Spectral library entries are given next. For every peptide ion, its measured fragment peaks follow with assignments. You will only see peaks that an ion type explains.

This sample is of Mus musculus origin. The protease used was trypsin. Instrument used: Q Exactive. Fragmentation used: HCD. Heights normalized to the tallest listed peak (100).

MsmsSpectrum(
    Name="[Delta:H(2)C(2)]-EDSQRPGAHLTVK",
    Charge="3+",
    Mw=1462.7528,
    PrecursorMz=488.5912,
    peak_list=[(101.071, 5, "immonium Q"), (102.055, 25, "immonium E"), (110.071, 100, "immonium H"), (112.087, 8, "immonium R-17"), (127.086, 6, "internal PG-28"), (128.070, 30, "a1"), (129.066, 6, "internal GA"), (129.102, 93, "y1-18"), (130.086, 64, "y1-17"), (147.112, 66, "y1"), (155.081, 5, "internal PG"), (156.065, 9, "b1"), (173.128, 10, "internal TV-28"), (197.128, 6, "internal LT-18"), (201.123, 15, "internal TV"), (215.139, 7, "internal LT"), (228.170, 6, "y2-18"), (243.097, 56, "a2"), (246.181, 24, "y2"), (251.150, 7, "internal HL"), (271.092, 30, "b2"), (347.228, 16, "y3"), (372.199, 10, "internal SQR"), (460.312, 12, "y4"), (476.260, 6, "internal PGAHL"), (482.587, 7, "precursor-18^3"), (493.725, 12, "b9-18^2"), (502.730, 30, "b9^2"), (588.831, 5, "y11-17^2"), (597.342, 17, "y11^2"), (600.789, 10, "b11-18^2"), (601.292, 11, "b11-18^2 iso1"), (624.272, 7, "b5-18"), (642.284, 8, "b5"), (654.855, 6, "y12^2"), (822.480, 12, "y8"), (839.398, 7, "a8"), (849.385, 17, "b8-18"), (867.392, 32, "b8"), (986.445, 6, "b9-18"), (1004.455, 9, "b9")]
)
Est. probability: 90%

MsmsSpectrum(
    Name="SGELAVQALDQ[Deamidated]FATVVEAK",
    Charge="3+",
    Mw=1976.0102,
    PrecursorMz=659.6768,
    peak_list=[(145.060, 31, "b2"), (147.112, 36, "y1"), (157.133, 18, "internal LA-28"), (185.128, 19, "internal LA"), (187.070, 13, "internal GE"), (200.101, 13, "internal QA"), (201.122, 36, "y2-17"), (217.082, 12, "internal DQ[Deamidated]-28"), (218.149, 53, "y2"), (228.134, 23, "internal VQ"), (229.117, 35, "internal LD"), (243.133, 20, "internal EL"), (245.076, 38, "internal DQ[Deamidated]"), (254.149, 25, "internal ATV-18"), (256.092, 12, "b3-18"), (272.159, 10, "internal ATV"), (274.102, 66, "b3"), (299.170, 36, "internal AVQ"), (300.154, 43, "internal GEL"), (300.191, 15, "internal TVV"), (313.185, 15, "internal QAL"), (329.180, 39, "y3-18"), (347.191, 38, "y3"), (369.174, 14, "b4-18"), (370.208, 13, "internal AVQA"), (387.186, 22, "b4"), (428.213, 13, "internal QALD"), (440.212, 25, "b5-18"), (446.260, 82, "y4"), (458.223, 77, "b5"), (539.280, 16, "b6-18"), (545.326, 39, "y5"), (557.294, 42, "b6"), (646.375, 100, "y6"), (685.349, 18, "b7"), (699.401, 13, "y7-18"), (717.411, 98, "y7"), (756.385, 39, "b8"), (864.482, 49, "y8"), (975.507, 15, "y9-18"), (993.524, 18, "y9"), (1090.537, 11, "y10-18"), (1108.550, 44, "y10"), (1113.540, 17, "b11"), (1221.638, 11, "y11"), (1292.660, 12, "y12")]
)
Est. probability: 99%